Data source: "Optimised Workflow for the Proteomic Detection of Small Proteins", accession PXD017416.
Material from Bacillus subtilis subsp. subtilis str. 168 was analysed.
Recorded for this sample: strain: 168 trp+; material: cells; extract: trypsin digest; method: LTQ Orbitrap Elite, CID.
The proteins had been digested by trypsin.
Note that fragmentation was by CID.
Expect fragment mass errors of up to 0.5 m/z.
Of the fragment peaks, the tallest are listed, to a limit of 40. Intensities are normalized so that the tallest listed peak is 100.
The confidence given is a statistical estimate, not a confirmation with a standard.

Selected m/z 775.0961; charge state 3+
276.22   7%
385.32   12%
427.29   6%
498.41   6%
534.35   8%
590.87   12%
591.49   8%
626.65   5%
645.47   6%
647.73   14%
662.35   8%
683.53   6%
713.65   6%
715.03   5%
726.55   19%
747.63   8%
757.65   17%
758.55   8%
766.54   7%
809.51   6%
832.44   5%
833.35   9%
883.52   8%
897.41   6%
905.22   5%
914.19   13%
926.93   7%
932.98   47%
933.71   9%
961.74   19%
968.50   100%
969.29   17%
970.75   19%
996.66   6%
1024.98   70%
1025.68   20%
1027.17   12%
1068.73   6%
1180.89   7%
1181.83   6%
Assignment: (cam)-ITLSPEGAQLLLEEIQAALKE, 30%
Ion assignments: y2 = 276.22, b3 = 385.32, b10 2+ = 534.35, b11 2+ = 590.87, b12 2+ = 647.73, b15 2+ = 833.35, y8-H2O = 883.52, y17 2+ = 926.93, b17 2+ = 932.98, b18 2+ = 968.50, b19 2+ = 1024.98, b11 = 1180.89, b11 M+1 = 1181.83